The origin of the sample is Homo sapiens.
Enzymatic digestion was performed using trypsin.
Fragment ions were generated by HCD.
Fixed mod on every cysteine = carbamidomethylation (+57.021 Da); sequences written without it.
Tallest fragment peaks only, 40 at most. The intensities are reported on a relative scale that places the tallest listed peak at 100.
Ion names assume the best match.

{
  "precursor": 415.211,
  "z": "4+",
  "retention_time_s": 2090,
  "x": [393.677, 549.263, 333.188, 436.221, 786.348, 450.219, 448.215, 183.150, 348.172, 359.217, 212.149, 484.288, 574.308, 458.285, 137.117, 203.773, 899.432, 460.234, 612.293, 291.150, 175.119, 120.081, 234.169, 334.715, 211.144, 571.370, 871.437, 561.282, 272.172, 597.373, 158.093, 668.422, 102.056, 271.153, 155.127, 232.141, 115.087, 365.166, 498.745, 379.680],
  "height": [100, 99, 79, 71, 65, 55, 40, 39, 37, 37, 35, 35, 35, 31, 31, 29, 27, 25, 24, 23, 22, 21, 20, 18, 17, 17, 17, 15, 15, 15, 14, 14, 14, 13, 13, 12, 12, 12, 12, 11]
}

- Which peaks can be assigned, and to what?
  {"175.119": "y1 +R", "232.141": "y2 +G", "333.188": "y3 +T", "448.215": "y4 +D", "549.263": "y5 +T", "365.166": "b6 2+", "786.348": "b7 +G", "393.677": "b7 2+", "899.432": "b8 +I", "450.219": "b8 2+", "498.745": "b9 2+ +P", "158.093": "y1-NH3", "871.437": "a8", "183.150": "IP-CO internal", "211.144": "IP internal", "120.081": "imm. F"}

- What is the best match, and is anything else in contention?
    ARHGFCGIPITDTGR	99%

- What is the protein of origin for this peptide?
  Inosine-5'-monophosphate dehydrogenase 2 (IMPDH2, P12268), residues 135 to 149.

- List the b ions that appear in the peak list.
  b6, b7, b8 and b9.

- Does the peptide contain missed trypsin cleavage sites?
  Missed sites: 1, after R2.

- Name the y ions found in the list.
  y1, y2, y3, y4 and y5.